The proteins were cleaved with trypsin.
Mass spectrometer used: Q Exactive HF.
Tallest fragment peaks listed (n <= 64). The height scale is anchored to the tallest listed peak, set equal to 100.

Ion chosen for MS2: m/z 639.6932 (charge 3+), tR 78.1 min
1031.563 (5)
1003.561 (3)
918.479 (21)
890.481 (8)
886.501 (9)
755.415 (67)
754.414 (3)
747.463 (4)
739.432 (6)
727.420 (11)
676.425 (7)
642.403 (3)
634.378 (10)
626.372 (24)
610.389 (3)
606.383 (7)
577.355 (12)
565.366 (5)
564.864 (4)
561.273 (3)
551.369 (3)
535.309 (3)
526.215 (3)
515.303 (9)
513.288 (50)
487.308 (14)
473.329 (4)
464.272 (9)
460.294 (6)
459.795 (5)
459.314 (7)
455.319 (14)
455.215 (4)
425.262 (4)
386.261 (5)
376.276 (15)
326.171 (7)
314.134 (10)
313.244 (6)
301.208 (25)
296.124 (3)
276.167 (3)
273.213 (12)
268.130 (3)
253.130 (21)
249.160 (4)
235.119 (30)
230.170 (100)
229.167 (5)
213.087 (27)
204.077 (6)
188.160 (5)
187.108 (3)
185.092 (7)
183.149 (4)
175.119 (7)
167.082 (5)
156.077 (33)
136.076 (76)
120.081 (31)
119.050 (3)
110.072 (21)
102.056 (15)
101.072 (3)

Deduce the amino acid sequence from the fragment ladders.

The 3+ precursor at m/z 639.6932 corresponds to a neutral mass of 1916.058 Da.

y ladder as read from the C-terminus, with water plus a proton (19.018) as the base:
y1 156.077: +137.059 = H
y2 253.130: +97.053 = P
y3 610.389: +357.259 = K(+229.16)
y4 739.432: +129.043 = E
y5 886.501: +147.069 = F
Whole peptide (MH+) minus the last y ion: 1030.56 = unidentified residues

b ions in order from the N-terminus, measured from a proton (1.007):
b1 301.208: +300.201 = A with the terminal +229.16
b3 513.288: +212.080 = a gap that may be D + P (this step gives no order)
b4 626.372: +113.084 = L/I
b5 755.415: +129.043 = E
b6 918.479: +163.064 = Y
b7 1031.563: +113.084 = L/I

Sequence with mass gaps: (+229.16)-A<212.080>LEYLFEK(+229.16)PH. L is written for L/I.

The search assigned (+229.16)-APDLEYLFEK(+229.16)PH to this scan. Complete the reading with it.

212.080: PD, 212.080 by calculation
The whole peptide comes to 1916.045 Da, against 1916.058 measured.

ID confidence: high
Annotated peaks: 156.077 y1, 253.130 y2, 610.389 y3, 739.432 y4, 886.501 y5, 301.208 b1, 513.288 b3, 626.372 b4, 755.415 b5, 918.479 b6, 1031.563 b7, 235.119 y2-H2O, 273.213 a1, 727.420 a5, 890.481 a6, 1003.561 a7, 185.092 int PD-CO, 213.087 int PD, 326.171 int PDL, 455.215 int PDLE, 455.319 int K(+229.16)P, 459.314 int EK(+229.16)-CO, 487.308 int EK(+229.16), 634.378 int FEK(+229.16), 747.463 int LFEK(+229.16), 102.056 imm E, 110.072 imm H, 120.081 imm F, 136.076 imm Y, 230.170 cleaved tag